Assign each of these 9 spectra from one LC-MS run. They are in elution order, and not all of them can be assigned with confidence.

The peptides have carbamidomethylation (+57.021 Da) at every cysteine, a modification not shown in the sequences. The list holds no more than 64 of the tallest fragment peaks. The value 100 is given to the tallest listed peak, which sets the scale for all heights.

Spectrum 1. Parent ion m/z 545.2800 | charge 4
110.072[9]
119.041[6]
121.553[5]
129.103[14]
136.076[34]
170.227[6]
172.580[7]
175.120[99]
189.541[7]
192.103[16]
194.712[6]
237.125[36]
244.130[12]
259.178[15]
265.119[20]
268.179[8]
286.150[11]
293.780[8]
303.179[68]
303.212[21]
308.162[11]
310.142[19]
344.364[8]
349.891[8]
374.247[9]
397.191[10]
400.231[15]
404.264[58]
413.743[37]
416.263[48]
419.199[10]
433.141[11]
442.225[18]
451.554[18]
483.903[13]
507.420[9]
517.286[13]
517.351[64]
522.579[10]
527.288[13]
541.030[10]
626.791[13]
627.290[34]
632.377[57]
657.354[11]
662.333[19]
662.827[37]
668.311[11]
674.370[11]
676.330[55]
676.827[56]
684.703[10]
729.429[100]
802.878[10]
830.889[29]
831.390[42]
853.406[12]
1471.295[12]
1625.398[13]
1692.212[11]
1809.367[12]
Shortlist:
#1 KRDHSNN[Deamidated]DREVPPDLTKR	uncertain, 55%
#2 KRDHSN[Deamidated]NDREVPPDLTKR	uncertain, 45%
The site of the modification is ambiguous.
Precursor neutral mass: 2177.091 Da
Fragment ions under the best match: 175.12 y1; 303.21 y2; 404.26 y3; 517.35 y4; 259.18 y4^2+; 632.38 y5; 729.43 y6; 413.74 y7^2+; 400.23 b3; 853.41 b7; 627.29 b10^2+; 676.83 b11^2+; 451.55 b11^3+; 483.90 b12^3+; 831.39 b14^2+; 268.18 b2-NH3; 192.10 b3-NH3^2+; 668.31 b11-NH3^2+; 541.03 precursor-NH3^4+; 286.15 int RE; 310.14 int PPD; 110.07 immonium H

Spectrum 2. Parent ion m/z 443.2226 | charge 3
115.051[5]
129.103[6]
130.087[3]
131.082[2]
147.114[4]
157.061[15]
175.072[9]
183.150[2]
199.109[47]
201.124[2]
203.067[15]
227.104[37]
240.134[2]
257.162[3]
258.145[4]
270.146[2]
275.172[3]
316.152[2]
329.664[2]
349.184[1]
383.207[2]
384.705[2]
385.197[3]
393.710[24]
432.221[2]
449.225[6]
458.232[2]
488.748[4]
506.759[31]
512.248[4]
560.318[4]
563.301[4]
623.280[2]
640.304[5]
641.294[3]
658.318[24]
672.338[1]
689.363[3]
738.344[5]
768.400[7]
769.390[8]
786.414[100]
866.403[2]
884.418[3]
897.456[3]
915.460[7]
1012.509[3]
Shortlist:
#1 SDIPEPEREQK	secure, 99%
Calculated mass: 1326.6416 Da | Error: +3.3 ppm | Precursor neutral mass: 1326.646 Da | Order taken from the database: S1-D2, R8-E9
Fragment ions: 147.11 y1; 275.17 y2; 560.32 y4; 689.36 y5; 786.41 y6; 393.71 y6^2+; 915.46 y7; 458.23 y7^2+; 1012.51 y8; 506.76 y8^2+; 563.30 y9^2+; 203.07 b2; 316.15 b3; 129.10 y1-H2O; 130.09 y1-NH3; 257.16 y2-H2O; 258.15 y2-NH3; 672.34 y5-NH3; 768.40 y6-H2O; 769.39 y6-NH3; 384.71 y6-H2O^2+; 385.20 y6-NH3^2+; 449.23 y7-H2O^2+; 175.07 a2; 199.11 int PE-CO; 227.10 int PE; 383.21 int PER; 512.25 int EPER; 640.30 int PEREQ; 738.34 int PEPERE

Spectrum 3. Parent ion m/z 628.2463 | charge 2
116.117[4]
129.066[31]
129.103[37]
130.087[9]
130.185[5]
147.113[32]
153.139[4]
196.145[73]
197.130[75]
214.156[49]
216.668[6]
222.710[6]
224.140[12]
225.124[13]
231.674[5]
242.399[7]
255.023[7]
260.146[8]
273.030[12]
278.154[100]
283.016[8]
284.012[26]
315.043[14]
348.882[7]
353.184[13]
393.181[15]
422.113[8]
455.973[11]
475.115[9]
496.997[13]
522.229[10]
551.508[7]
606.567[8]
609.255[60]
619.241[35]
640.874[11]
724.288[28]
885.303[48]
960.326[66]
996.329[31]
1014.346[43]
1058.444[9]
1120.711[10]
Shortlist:
#1 Q[Deamidated]IECDSEDMK	favoured, 70%
#2 QIECDSEDMK selected as M+1	outside chance, 25%
The 1 Da shift has two readings: isotope or deamidation.
Precursor neutral mass: 1254.478 Da
Fragment ions under the best match: 147.11 y1; 278.15 y2; 393.18 y3; 522.23 y4; 609.26 y5; 724.29 y6; 129.10 y1-H2O; 130.09 y1-NH3; 996.33 y8-NH3; 225.12 b2-H2O; 960.33 b8-H2O; 619.24 precursor-H2O^2+

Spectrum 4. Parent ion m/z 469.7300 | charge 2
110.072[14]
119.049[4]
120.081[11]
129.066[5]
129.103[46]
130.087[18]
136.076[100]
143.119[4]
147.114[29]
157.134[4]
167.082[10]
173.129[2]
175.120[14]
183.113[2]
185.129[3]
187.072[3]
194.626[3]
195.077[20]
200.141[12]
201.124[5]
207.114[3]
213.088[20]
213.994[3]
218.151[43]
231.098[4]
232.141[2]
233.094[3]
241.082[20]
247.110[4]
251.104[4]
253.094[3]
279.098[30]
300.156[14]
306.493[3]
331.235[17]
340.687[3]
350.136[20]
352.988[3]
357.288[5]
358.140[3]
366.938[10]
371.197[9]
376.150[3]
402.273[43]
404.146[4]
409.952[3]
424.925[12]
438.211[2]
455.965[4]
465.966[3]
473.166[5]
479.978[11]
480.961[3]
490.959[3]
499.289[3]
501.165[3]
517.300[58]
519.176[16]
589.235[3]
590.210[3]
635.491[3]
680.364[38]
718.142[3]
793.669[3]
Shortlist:
#1 Q[Deamidated]EYDALAK	secure, 99%
Calculated mass: 937.4393 Da | Error: +6.6 ppm | Precursor neutral mass: 937.445 Da | Order taken from the database: Q1-E2
Fragment ions: 147.11 y1; 218.15 y2; 331.24 y3; 402.27 y4; 517.30 y5; 680.36 y6; 340.69 y6^2+; 129.10 y1-H2O; 130.09 y1-NH3; 200.14 y2-H2O; 201.12 y2-NH3; 499.29 y5-H2O; 241.08 b2-H2O; 404.15 b3-H2O; 519.18 b4-H2O; 590.21 b5-H2O; 231.10 a2; 157.13 int AL-CO; 185.13 int AL; 187.07 int DA; 251.10 int YD-CO; 279.10 int YD; 300.16 int DAL; 350.14 int YDA; 371.20 int DALA; 136.08 immonium Y

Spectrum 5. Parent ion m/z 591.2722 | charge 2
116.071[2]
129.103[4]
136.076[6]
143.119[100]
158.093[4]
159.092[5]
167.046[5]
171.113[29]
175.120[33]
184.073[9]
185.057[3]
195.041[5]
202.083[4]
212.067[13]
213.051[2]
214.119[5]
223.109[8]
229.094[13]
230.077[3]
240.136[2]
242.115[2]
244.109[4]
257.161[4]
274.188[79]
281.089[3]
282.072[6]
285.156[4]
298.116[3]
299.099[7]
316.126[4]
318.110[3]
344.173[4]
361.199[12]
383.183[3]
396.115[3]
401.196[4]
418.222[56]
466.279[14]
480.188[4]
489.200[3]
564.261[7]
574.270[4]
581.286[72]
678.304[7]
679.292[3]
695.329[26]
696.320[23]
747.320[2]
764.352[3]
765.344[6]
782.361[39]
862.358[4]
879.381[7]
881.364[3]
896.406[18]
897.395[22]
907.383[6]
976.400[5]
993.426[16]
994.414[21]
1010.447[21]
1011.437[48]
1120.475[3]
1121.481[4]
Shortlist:
#1 AVNN[Deamidated]SNYGWR	favoured, 75%
#2 AVN[Deamidated]NSNYGWR	outside chance, 20%
The site of the modification is ambiguous.
Precursor neutral mass: 1180.530 Da
Fragment ions under the best match: 175.12 y1; 361.20 y2; 418.22 y3; 581.29 y4; 695.33 y5; 782.36 y6; 897.40 y7; 1011.44 y8; 171.11 b2; 285.16 b3; 158.09 y1-NH3; 344.17 y2-NH3; 401.20 y3-NH3; 564.26 y4-NH3; 678.30 y5-NH3; 764.35 y6-H2O; 879.38 y7-H2O; 993.43 y8-H2O; 994.41 y8-NH3; 143.12 a2; 257.16 a3; 184.07 int SN-H2O; 202.08 int SN; 214.12 int VN; 230.08 int NN[Deamidated]; 244.11 int GW; 136.08 immonium Y; 159.09 immonium W

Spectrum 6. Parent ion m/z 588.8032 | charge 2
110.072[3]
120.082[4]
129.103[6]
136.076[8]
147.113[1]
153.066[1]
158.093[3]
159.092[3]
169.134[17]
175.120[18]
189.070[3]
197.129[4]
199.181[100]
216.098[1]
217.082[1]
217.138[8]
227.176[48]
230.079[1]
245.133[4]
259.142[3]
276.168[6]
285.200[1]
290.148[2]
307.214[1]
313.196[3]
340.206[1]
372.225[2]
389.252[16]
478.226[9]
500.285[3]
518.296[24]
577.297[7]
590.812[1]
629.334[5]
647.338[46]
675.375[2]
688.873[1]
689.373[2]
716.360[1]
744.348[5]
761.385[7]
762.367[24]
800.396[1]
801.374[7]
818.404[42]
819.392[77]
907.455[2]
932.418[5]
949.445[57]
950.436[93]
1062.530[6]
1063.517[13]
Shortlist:
#1 ILMGN[Deamidated]EELTR	probable, 90%
#2 ILMGNEELTR selected as M+1	outside chance, 5%
The 1 Da shift has two readings: isotope or deamidation.
Calculated mass: 1175.5856 Da | Error: +5.3 ppm | Precursor neutral mass: 1175.592 Da | Order taken from the database: none
Fragment ions under the best match: 175.12 y1; 276.17 y2; 389.25 y3; 518.30 y4; 647.34 y5; 762.37 y6; 819.39 y7; 950.44 y8; 1063.52 y9; 227.18 b2; 158.09 y1-NH3; 259.14 y2-NH3; 372.23 y3-NH3; 500.29 y4-H2O; 629.33 y5-H2O; 801.37 y7-H2O; 932.42 y8-H2O; 340.21 b3-H2O; 199.18 a2; 189.07 int MG; 217.14 int LM-CO; 245.13 int LM

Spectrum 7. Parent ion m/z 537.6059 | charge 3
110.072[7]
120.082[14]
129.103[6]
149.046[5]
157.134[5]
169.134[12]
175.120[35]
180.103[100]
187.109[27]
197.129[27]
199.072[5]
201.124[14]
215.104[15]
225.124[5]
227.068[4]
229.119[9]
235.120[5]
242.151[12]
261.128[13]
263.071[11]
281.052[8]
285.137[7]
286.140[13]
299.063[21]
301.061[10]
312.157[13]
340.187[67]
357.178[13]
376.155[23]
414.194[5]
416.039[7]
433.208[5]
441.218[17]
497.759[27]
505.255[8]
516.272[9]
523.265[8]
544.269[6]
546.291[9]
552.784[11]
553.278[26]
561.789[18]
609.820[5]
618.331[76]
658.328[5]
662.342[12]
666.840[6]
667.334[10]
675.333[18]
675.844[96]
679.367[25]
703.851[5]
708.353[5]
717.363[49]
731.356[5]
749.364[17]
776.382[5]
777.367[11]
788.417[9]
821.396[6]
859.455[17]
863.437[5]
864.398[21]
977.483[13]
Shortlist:
#1 LM[Oxidation]DLQLSDSNFRR	secure, 99%
Calculated mass: 1609.7882 Da | Error: +4.7 ppm | Precursor neutral mass: 1609.796 Da | Order taken from the database: S7-D8, S9-R12
Fragment ions: 175.12 y1; 679.37 y5; 340.19 y5^2+; 441.22 y7^2+; 497.76 y8^2+; 561.79 y9^2+; 618.33 y10^2+; 675.84 y11^2+; 749.36 y12^2+; 261.13 b2; 376.16 b3; 662.34 y5-NH3; 776.38 y6-H2O; 777.37 y6-NH3; 864.40 y7-NH3; 977.48 y8-NH3; 552.78 y9-H2O^2+; 553.28 y9-NH3^2+; 609.82 y10-NH3^2+; 666.84 y11-H2O^2+; 667.33 y11-NH3^2+; 717.36 y12-CH4SO^2+; 197.13 b2-CH4SO; 312.16 b3-CH4SO; 516.27 precursor-CH4SO^3+; 201.12 int LS; 229.12 int DL; 242.15 int LQ; 263.07 int M[Oxidation]D; 357.18 int DLQ; 505.26 int SNFR; 120.08 immonium F

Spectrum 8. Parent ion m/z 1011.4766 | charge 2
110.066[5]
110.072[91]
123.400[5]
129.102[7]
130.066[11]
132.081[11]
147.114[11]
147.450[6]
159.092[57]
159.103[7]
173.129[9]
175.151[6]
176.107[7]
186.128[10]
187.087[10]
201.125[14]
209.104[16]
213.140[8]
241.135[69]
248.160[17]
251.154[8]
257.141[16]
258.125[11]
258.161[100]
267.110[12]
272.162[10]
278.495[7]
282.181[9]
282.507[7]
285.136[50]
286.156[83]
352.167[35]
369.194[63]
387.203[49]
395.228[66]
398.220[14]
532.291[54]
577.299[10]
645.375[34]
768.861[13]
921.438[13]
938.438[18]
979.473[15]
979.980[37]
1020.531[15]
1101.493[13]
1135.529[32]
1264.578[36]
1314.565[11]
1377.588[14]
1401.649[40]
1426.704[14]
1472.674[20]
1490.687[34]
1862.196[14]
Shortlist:
#1 WVTVAHEDYM[Oxidation]ELHFTK	secure, 99%
Calculated mass: 2020.9353 Da | Error: +1.7 ppm | Precursor neutral mass: 2020.939 Da | Order taken from the database: W1-V2, V4-D8, M10-E11
Fragment ions: 147.11 y1; 248.16 y2; 395.23 y3; 532.29 y4; 645.38 y5; 921.44 y7; 286.16 b2; 387.20 b3; 938.44 b8; 1101.49 b9; 1377.59 b11; 1490.69 b12; 129.10 y1-H2O; 1401.65 y11-CH4SO; 369.19 b3-H2O; 1472.67 b12-H2O; 258.16 a2; 979.47 precursor-CH4SO^2+; 173.13 int VT-CO; 201.13 int VT; 209.10 int AH; 257.14 int HF-CO; 267.11 int HE; 272.16 int TVA; 285.14 int HF; 398.22 int LHF; 110.07 immonium H; 159.09 immonium W

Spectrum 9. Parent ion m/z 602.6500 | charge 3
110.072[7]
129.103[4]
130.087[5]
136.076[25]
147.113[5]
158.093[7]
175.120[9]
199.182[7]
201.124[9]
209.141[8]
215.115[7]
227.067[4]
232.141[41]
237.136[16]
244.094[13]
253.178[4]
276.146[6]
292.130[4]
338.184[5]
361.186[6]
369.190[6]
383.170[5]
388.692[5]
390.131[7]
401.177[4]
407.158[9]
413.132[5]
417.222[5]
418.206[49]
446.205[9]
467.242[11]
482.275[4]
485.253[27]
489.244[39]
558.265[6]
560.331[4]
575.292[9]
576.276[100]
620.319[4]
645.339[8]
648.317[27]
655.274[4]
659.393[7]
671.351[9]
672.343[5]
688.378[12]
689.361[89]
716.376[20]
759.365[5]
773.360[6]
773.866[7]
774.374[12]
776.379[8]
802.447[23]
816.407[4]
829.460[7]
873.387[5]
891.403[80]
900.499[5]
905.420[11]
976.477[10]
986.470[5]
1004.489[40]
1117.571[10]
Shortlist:
#1 HVTFYQDLILSAGQ[Deamidated]GR	probable, 90%
Calculated mass: 1804.9108 Da | Error: +9.6 ppm | Precursor neutral mass: 1804.928 Da | Order taken from the database: H1-V2
Fragment ions: 175.12 y1; 232.14 y2; 361.19 y3; 418.21 y4; 489.24 y5; 576.28 y6; 689.36 y7; 802.45 y8; 237.14 b2; 338.18 b3; 485.25 b4; 648.32 b5; 776.38 b6; 388.69 b6^2+; 891.40 b7; 446.21 b7^2+; 1004.49 b8; 1117.57 b9; 816.41 b15^2+; 158.09 y1-NH3; 215.12 y2-NH3; 401.18 y4-NH3; 558.27 y6-H2O; 671.35 y7-H2O; 467.24 b4-H2O; 873.39 b7-H2O; 986.47 b8-H2O; 209.14 a2; 620.32 a5; 201.12 int VT; 244.09 int QD; 292.13 int YQ; 407.16 int YQD; 110.07 immonium H; 136.08 immonium Y

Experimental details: The biological material was derived from Homo sapiens. Enzyme: trypsin. Which fragmentation method? HCD.